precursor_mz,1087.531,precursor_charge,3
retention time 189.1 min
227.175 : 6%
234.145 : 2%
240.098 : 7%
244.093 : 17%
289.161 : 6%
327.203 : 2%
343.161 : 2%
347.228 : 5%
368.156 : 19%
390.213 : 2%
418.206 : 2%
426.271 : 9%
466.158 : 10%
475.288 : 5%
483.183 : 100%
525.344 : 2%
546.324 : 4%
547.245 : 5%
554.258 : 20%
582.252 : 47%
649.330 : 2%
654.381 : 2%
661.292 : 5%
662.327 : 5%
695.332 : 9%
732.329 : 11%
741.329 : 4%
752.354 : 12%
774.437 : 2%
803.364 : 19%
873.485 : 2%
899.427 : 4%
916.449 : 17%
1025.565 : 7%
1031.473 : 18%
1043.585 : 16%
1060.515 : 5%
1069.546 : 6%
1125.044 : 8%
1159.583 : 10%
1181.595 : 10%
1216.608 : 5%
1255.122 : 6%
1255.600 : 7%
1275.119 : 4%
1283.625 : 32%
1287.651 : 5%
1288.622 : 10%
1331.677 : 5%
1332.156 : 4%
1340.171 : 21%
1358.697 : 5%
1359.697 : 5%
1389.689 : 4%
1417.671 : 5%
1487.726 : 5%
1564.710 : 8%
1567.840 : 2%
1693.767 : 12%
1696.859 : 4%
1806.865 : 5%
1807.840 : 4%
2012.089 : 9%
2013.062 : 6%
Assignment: [Gln->pyro-Glu]-QQQDVLGFLEANKIEFEEKDIAANEENR
Probability: 99%
Runners-up: n/a
Formula: C141H218N38O51
Bond coverage: 23 of 27
From protein: SH3 domain-binding glutamic acid-rich-like protein 1 (SH3BGRL, A0A674H4A9)
Residues: 154-181
Ion assignments:
ion	m/z
b4	483.18
b5	582.25
y22²⁺	1283.63
y23²⁺	1340.17
a5	554.26
y7	803.36
b3	368.16
y9	1031.47
y8	916.45
int QD	244.09
b7	752.35
y14	1693.77
y6	732.33
b4-NH3	466.16
y20²⁺	1181.60
y11	1288.62
y10	1159.58
b6	695.33
y19²⁺	1125.04
y13	1564.71
b2	240.10
y21²⁺	1255.12
y2	289.16
y18²⁺	1060.52
y12	1417.67
y23-NH3²⁺	1331.68
y15	1806.87
y5	661.29
y4	547.25
b8	899.43
y22-NH3²⁺	1275.12
y24²⁺	1389.69
b15	1696.86
int QDV	343.16
b14	1567.84
y3	418.21

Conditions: The sample originates from Taeniopygia guttata. Recorded for this sample: run type: fraction series; extract: RIPA buffer protein extract, SDS-PAGE in-gel tryptic digest. The enzyme used for digestion was trypsin. Note that the data were acquired on Q Exactive with HCD fragmentation.